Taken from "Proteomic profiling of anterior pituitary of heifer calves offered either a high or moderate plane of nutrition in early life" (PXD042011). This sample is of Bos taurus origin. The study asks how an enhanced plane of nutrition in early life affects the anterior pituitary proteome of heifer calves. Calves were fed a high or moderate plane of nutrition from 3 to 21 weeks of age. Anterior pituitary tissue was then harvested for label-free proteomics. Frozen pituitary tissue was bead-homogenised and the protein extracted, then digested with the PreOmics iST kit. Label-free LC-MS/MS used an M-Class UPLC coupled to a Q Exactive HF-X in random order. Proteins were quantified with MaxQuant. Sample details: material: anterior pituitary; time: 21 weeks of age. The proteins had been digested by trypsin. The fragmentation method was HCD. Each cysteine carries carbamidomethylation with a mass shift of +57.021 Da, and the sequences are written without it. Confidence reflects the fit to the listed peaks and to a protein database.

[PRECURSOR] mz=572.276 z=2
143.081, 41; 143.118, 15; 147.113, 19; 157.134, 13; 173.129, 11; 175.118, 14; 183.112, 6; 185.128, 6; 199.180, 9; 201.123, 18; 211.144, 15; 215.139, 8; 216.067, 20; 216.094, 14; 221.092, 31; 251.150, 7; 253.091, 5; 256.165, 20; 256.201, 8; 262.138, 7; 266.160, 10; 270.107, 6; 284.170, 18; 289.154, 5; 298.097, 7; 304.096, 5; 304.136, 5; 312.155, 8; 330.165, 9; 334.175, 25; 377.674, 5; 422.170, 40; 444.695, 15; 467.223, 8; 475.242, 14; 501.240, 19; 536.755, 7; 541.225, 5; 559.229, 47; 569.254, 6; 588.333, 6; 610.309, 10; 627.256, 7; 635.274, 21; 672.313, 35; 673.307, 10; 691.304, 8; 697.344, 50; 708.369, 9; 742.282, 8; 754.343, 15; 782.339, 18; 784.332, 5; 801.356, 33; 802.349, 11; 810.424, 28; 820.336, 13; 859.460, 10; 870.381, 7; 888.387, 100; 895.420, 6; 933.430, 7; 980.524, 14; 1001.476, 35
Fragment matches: 147.11 -> y_1; 262.14 -> y_2; 422.17 -> y_3; 559.23 -> y_4; 672.31 -> y_5; 801.36 -> y_6; 888.39 -> y_7; 444.70 -> y_7++; 1001.48 -> y_8; 501.24 -> y_8++; 536.76 -> y_9++; 143.08 -> b_2; 256.17 -> b_3; 784.33 -> y_6-NH3; 870.38 -> y_7-H2O; 157.13 -> internal-AL-CO; 173.13 -> internal-LS-CO; 183.11 -> internal-LS-H2O; 185.13 -> internal-AL; 201.12 -> internal-LS; 251.15 -> internal-LH; 298.10 -> internal-HC; 312.16 -> internal-LSE-H2O; 330.17 -> internal-LSE; 467.22 -> internal-SELH
Suggested sequence: AALSELHCDK (firm, 99%)
PTMs: only the fixed ones
Molecular formula: C47H78N14O17S
Monoisotopic mass: 1142.5390 Da
Explained intensity: 52%
Backbone bonds with an ion: 9 of 9
Source protein: Hemoglobin subunit beta (HBB, P02070)
Position in protein: 85-94
Organism: Bos taurus
Precursor neutral mass: 1142.537 Da
Specificity: one end was not made by the enzyme
Order not fixed by the main ion series: none